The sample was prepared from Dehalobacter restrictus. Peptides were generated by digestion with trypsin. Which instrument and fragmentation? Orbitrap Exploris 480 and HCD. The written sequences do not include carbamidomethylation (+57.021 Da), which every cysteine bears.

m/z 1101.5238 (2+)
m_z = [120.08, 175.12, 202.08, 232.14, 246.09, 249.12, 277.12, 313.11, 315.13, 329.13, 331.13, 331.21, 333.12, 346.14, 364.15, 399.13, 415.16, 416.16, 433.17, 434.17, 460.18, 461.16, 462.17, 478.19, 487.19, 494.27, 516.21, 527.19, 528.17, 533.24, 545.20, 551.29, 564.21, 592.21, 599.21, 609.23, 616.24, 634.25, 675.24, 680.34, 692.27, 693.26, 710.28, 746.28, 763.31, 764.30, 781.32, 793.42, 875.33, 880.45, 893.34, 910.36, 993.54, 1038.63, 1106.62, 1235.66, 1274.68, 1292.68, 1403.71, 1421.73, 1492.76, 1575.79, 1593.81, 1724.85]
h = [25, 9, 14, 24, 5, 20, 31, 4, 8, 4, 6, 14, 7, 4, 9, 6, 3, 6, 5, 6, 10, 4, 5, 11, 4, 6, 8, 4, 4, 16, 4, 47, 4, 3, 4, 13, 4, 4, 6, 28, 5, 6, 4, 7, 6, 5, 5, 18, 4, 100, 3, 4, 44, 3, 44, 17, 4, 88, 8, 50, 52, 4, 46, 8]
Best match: FESNMTAEGELISLEGYVGR
Assignment confidence: near certain, 99%
Formula: C95H148N24O34S
Theoretical neutral mass: 2201.0310 Da
Precursor error: +0.9 ppm
Protein match: Chaperone protein HtpG (htpG, A0A857DKR0)
Protein positions: 397-416
Taxon: Dehalobacter restrictus
Precursor neutral mass: 2201.033 Da
Fragment assignments:
120.08 imm. F
175.12 y1
202.08 internal SN
232.14 y2
246.09 internal NM
249.12 a2
277.12 b2
313.11 internal ESN-H2O
331.13 internal ESN
331.21 y3
333.12 internal SNM
346.14 b3-H2O
364.15 b3
433.17 internal MTAE
434.17 internal SNMT
460.18 b4-H2O
461.16 b4-NH3
462.17 internal ESNM
478.19 b4
494.27 y4
551.29 y5
592.21 b5-NH3
609.23 b5
680.34 y6
692.27 b6-H2O
693.26 b6-NH3
710.28 b6
763.31 b7-H2O
764.30 b7-NH3
781.32 b7
793.42 y7
880.45 y8
893.34 b8-NH3
910.36 b8
993.54 y9
1106.62 y10
1235.66 y11
1274.68 y12-H2O
1292.68 y12
1403.71 y13-H2O
1421.73 y13
1492.76 y14
1575.79 y15-H2O
1593.81 y15
1724.85 y16